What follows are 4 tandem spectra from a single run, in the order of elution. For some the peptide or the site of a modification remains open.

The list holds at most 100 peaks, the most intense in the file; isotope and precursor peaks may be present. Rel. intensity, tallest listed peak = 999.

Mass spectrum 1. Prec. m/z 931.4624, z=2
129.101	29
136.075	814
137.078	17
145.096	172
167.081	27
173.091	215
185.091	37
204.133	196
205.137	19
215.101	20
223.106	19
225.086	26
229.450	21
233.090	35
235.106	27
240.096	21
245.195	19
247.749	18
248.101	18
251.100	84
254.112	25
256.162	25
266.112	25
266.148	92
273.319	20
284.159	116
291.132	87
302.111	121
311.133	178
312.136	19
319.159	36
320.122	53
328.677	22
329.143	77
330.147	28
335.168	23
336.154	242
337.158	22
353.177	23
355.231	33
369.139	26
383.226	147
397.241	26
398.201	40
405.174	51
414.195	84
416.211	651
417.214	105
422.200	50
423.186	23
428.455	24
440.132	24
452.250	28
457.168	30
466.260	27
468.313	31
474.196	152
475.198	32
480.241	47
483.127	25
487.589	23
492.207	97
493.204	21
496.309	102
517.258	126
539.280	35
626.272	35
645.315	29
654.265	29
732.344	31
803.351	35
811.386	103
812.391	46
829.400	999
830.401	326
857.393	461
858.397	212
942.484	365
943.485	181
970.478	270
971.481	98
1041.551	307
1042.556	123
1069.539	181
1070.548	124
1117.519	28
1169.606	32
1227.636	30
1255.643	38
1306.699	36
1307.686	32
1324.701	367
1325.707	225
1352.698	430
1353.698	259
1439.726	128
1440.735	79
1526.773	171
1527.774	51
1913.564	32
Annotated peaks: y8 (829.400), immonium Y (136.075), y4 (416.211), y13 (1352.698), y9 (942.484), y8 13C (830.401), y10 (1041.551), y13 13C (1353.698), b3 (336.154), b2 (173.091), y2 (204.133), y9 13C (943.485), a2 (145.096), y15 (1526.773), y14 (1439.726), y5 (517.258), y10 13C (1042.556), y4 13C (417.214), y8-H2O (811.386), b5-H2O (492.207), internal YS (251.100), internal PSQT (414.195), y14 13C (1440.735), y15 13C (1527.774), b4-H2O (405.174), y8-H2O 13C (812.391), y4-H2O (398.201), y12 (1255.643), internal SP (185.091), y3 (319.159), internal PSQTPD (626.272), internal YS-H2O (233.090), b8-H2O (803.351), y7 (732.344), y6 (645.315), y1-H2O (129.101), internal SP-H2O (167.081), internal AY (235.106), internal VLPS (397.241), b4 (423.186), b3 13C (337.158), internal S[Formyl]V (215.101), internal YS-CO (223.106), y2 13C (205.137), immonium Y 13C (137.078)
Suggested sequence: TAYSSPS[Formyl]VVLPSQTPDGK, 0.75 / TAYSS[Formyl]PSVVLPSQTPDGK, 0.10
Localization is not certain.

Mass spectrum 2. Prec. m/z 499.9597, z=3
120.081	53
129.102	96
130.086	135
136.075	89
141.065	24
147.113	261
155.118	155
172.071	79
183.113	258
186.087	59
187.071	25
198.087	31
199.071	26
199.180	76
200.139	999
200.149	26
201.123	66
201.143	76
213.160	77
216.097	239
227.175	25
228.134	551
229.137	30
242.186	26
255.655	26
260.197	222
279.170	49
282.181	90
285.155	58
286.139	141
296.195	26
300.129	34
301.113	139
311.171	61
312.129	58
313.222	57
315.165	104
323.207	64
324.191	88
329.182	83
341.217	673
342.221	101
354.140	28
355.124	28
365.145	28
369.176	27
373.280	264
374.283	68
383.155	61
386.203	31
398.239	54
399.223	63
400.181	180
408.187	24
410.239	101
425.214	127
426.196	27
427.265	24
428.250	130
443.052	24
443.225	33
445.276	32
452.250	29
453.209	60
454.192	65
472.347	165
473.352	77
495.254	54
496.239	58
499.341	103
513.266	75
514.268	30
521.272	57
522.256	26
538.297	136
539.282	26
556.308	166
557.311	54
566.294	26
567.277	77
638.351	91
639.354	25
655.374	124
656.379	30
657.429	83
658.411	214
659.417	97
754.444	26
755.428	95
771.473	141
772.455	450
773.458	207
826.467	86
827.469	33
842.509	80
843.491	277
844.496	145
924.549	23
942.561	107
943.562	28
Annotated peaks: a2 (200.139), b3 (341.217), b2 (228.134), y7 (772.455), y8 (843.491), y3 (373.280), y1 (147.113), internal IS-H2O (183.113), internal SQ (216.097), y2 (260.197), y7 13C (773.458), internal N[Deamidated]GQV (400.181), b5 (556.308), y4 (472.347), y8 13C (844.496), internal VAN[Deamidated] (286.139), internal N[Deamidated]GQ (301.113), b5-H2O (538.297), y1-NH3 (130.086), b4 (428.250), b6 (655.374), y9 (942.561), internal SQV (315.165), b4-H2O (410.239), b3 13C (342.221), y1-H2O (129.102), y7-NH3 (755.428), b6-NH3 (638.351), b3-NH3 (324.191), y8-NH3 (826.467), internal ISQ (329.182), y6 (657.429), internal VL (213.160), y4 13C (473.352), a2 13C (201.143), internal LI-CO (199.180), y3 13C (374.283), internal IS (201.123), b3-H2O (323.207), internal ISQ-H2O (311.171), internal GQ (186.087), internal GQV (285.155), a3 (313.222), b5 13C (557.311), internal GQVL (398.239), y8-NH3 13C (827.469), internal SQVA (386.203), internal SQ-H2O (198.087), b6 13C (656.379), b2 13C (229.137), y9 13C (943.562), y2-H2O (242.186), b5-NH3 (539.282), internal LI (227.175), b6-NH3 13C (639.354), internal AN[Deamidated] (187.071)
Suggested sequence: NLISQVAN[Deamidated]GQVLIK, 0.70 / NLISQVANGQ[Deamidated]VLIK, 0.25
Localization is not certain.

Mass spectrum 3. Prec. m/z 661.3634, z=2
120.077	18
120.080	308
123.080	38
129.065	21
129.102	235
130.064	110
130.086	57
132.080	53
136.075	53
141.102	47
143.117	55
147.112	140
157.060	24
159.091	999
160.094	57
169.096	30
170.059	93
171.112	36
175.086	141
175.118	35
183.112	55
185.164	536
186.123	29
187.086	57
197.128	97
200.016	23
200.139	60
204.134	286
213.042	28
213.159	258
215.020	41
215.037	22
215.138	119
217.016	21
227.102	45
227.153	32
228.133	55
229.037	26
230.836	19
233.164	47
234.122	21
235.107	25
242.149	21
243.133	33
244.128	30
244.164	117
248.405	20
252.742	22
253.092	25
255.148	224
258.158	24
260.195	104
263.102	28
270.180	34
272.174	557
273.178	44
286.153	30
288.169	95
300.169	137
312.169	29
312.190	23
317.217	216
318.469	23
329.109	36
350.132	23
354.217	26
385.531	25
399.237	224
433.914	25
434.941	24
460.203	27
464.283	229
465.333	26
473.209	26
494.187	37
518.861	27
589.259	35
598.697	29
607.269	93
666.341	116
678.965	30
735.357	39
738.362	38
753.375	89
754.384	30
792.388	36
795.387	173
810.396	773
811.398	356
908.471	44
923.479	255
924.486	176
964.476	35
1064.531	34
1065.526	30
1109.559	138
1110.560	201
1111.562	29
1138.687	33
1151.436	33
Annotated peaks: immonium W (159.091), y7 (810.396), internal WI-CO (272.174), a2 (185.164), y7 13C (811.398), immonium F (120.080), y1 (204.134), b2 (213.159), y8 (923.479), y3 (464.283), b3 (399.237), y2 (317.217), y8 13C (924.486), y9 (1109.559), internal WI (300.169), y5 (666.341), y6 (753.375), immonium W 13C (160.094), internal IG-CO (143.117), internal WI-CO 13C (273.178), y6-H2O (735.357), y7-H2O (792.388), internal IG (171.112), y6 13C (754.384), internal VW (286.153), y1-H2O (186.123), internal DF (263.102), internal DF-CO (235.107), internal VW-CO (258.158), internal SDF (350.132)
Suggested sequence: LVWIGSSDFLK[Carbamidomethyl], 0.15 / LVWIGSSD[Carbamidomethyl]FLK, 0.15
Localization is not certain.

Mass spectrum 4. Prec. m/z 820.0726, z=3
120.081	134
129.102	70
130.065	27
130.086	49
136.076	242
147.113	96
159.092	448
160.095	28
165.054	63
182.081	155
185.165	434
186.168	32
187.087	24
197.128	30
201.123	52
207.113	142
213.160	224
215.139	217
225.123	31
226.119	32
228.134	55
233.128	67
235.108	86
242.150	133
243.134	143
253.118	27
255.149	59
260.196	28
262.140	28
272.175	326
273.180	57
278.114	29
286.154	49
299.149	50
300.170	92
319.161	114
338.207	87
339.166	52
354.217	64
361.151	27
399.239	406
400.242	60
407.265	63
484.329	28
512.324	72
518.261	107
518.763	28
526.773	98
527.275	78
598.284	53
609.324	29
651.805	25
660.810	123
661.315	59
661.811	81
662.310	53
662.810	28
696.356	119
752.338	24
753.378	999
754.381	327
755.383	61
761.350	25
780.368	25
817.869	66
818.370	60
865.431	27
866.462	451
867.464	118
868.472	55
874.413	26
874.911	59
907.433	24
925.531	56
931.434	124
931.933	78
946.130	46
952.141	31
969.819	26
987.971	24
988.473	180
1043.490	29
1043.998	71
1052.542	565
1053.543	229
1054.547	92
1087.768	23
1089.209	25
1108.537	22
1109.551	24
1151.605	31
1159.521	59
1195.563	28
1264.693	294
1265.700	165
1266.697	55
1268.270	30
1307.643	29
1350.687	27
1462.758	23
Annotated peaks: a2 (215.139), b2 (243.134), immonium F (120.081), y16^2 (931.434), y2 (319.161), y1 (147.113), b3-H2O (338.207), y16^2 13C (931.933), y1-H2O (129.102), y14^2 (817.869), y14^2 13C (818.370), y10 (1159.521), y1-NH3 (130.086), b2-H2O (225.123), y18-NH3^2 (1043.490), y15^2 (874.413), y17^2 (987.971), y8 (907.433), y13-NH3^2 (752.338), y19^2 (1108.537)
Suggested sequence: EILQLNLNFDVDHSDSSLVD[Carbamidomethyl]K, 0.25 / EILQLNLNFDVDHSD[Carbamidomethyl]SSLVDK, 0.10
Localization is not certain.

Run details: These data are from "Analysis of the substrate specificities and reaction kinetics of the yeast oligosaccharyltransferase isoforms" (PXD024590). Species sampled: Saccharomyces cerevisiae. The study compares the two isoforms of the yeast oligosaccharyltransferase complex, containing either Ost3p or Ost6p, purified from engineered strains that express only one isoform. Mass spectrometry of the purified complexes measured glycosylation site occupancy (after EndoH treatment) and site-specific glycan profiles on the complex glycoproteins Stt3p, Wbp1p and Ost1p. Kinetic assays with synthetic peptides and lipid-linked oligosaccharides were done separately by UPLC. The sample: strain: BY4742 derivative; material: purified oligosaccharyltransferase complex; genotype: OST3 complex only (ost6 deletion, OST3 overexpression, OST4-1D4 tag); extract: tryptic peptides, EndoH deglycosylated. Digestion enzyme: trypsin. Instrument used: Q Exactive. Fragmentation used: HCD.